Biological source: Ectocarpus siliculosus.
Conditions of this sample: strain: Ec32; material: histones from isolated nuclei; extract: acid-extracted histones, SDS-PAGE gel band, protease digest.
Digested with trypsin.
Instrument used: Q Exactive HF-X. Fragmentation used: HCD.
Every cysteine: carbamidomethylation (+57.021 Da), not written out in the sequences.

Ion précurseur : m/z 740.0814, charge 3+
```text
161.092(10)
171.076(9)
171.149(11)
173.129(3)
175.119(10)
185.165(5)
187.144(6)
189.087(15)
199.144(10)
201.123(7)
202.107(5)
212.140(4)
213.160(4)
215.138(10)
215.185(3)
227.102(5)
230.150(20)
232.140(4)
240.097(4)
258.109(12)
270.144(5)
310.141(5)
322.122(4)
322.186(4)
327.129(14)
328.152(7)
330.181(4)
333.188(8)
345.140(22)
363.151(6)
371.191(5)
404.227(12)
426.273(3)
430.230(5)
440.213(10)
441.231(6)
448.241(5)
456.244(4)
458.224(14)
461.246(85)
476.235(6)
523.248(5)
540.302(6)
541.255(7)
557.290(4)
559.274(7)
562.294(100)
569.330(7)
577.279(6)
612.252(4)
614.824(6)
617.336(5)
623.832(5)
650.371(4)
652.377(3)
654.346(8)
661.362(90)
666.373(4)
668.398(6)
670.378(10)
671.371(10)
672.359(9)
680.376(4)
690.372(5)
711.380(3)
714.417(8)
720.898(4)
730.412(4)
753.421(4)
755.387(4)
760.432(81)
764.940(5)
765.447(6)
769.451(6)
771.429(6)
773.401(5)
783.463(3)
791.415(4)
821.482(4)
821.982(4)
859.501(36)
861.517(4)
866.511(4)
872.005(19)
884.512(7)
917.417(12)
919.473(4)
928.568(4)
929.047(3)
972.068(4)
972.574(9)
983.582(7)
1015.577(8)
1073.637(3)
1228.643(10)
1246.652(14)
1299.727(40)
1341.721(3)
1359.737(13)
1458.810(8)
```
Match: STSSITLTKPETIVVVTGATGR - near certain, 99%
Monoisotopic mass: 2217.2216 Da
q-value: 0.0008
Source protein: NAD(P)-binding domain-containing protein (Esi_0120_0054, D7FIH3)
Protein positions: 571-592
Neutral mass: 2217.222 Da
Specificity: one end was not made by the enzyme
Order taken from the database: S1-T2, P10-E11
Fragment assignments: a2 at 161.092; b2-H2O at 171.076; int VV-CO at 171.149; int SI-CO at 173.129; y1 at 175.119; int IV-CO at 185.165; int IT-CO at 187.144; b2 at 189.087; int VV at 199.144; int SI at 201.123; int TK-H2O at 212.140; int IV at 213.160; int IT at 215.138; int PE at 227.102; int TK at 230.150; y2 at 232.140; b3-H2O at 258.109; int PET-H2O at 310.141; int PET at 328.152; y3 at 333.188; b4-H2O at 345.140; b4 at 363.151; y4 at 404.227; a5 at 448.241; int TKPE at 456.244; b5-H2O at 458.224; y5 at 461.246; b5 at 476.235; int PETIV at 540.302; b6-H2O at 559.274; y6 at 562.294; b6 at 577.279; b12-H2O^2 at 614.824; b12^2 at 623.832; y13^2 at 650.371; y7 at 661.362; b13-H2O^2 at 671.371; b7-H2O at 672.359; b13^2 at 680.376; b7 at 690.372; y14^2 at 714.417; b14-H2O^2 at 720.898; y8 at 760.432; y15^2 at 764.940; y15^2 iso1 at 765.447; b8-H2O at 773.401; b8 at 791.415; y16^2 at 821.482; y16^2 iso1 at 821.982; y9 at 859.501; y17^2 at 872.005; y19^2 at 972.068; y10 at 972.574; y20^2 at 1015.577; y11 at 1073.637; b12-H2O at 1228.643; b12 at 1246.652; y13 at 1299.727; b13-H2O at 1341.721; b13 at 1359.737; b14 at 1458.810